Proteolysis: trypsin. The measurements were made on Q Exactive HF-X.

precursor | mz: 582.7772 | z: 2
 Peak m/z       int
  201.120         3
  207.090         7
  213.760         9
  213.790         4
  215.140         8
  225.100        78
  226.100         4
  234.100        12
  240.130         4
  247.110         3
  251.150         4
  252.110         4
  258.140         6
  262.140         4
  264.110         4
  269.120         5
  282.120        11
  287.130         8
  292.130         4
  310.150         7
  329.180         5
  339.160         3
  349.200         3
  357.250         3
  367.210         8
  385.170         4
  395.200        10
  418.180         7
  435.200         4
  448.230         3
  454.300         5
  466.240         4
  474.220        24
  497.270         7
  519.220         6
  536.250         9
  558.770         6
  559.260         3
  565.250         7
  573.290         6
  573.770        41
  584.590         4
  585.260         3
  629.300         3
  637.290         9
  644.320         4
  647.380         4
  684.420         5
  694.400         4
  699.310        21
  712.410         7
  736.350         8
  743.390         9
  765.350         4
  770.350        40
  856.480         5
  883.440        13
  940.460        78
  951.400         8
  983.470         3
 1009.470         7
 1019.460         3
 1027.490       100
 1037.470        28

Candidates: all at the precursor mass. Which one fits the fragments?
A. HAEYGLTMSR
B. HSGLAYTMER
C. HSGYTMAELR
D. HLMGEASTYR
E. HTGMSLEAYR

Answer: B
In terms of matched b and y ions, the counts are 1 for A, 12 for B, 5 for C, 2 for D and 1 for E.

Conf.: very high
Ion assignments:
  435.200 y3
  536.250 y4
  699.310 y5
  770.350 y6
  883.440 y7
  940.460 y8
  1027.490 y9
  225.100 b2
  282.120 b3
  395.200 b4
  466.240 b5
  629.300 b6
  287.130 y2-NH3
  418.180 y3-NH3
  519.220 y4-NH3
  1009.470 y9-H2O
  207.090 b2-H2O
  264.110 b3-H2O
  448.230 b5-H2O
  367.210 a4
  573.770 precursor-H2O(2+)
  329.180 internal SGLA